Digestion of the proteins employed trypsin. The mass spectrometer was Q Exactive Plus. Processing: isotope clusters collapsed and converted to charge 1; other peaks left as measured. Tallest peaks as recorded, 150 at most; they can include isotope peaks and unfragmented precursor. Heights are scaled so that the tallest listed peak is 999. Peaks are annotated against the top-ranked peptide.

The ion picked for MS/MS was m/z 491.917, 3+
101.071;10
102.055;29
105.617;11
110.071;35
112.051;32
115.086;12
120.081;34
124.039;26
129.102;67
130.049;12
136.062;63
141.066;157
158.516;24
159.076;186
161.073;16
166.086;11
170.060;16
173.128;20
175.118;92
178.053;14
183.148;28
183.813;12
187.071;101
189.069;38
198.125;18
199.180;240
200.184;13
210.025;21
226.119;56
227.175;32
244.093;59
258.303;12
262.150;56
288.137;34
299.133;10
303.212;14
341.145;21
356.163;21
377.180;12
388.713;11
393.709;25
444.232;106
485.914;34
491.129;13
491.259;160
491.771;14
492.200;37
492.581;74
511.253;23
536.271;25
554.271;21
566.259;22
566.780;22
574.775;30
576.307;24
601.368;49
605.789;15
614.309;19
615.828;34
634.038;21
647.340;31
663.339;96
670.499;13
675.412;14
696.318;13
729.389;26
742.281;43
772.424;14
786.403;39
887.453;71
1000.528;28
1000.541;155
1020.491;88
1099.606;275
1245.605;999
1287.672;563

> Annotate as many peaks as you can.
mz,ion
175.118,y1
729.389,y6
786.403,y7
393.709,y7^2
887.453,y8
444.232,y8^2
1000.541,y9
1099.606,y10
615.828,y11^2
1287.672,y12
187.071,b2
244.093,b3
159.076,a2
485.914,p-H2O^3
288.137,int. GMV
102.055,immonium E

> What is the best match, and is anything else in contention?
GEGMVLTGPKEAER (0.99)

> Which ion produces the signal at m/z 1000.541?
Identity of m/z 1000.541: y9 - the last 9 residues (LTGPKEAER), charge 1+.

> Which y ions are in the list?
y1, y6, y7, y8, y9, y10, y11 and y12.

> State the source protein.
DNA-directed RNA polymerase subunit beta' (rpoC, P0A8T8), residues 522 to 535.

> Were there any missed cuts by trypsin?
1 altogether: after K10.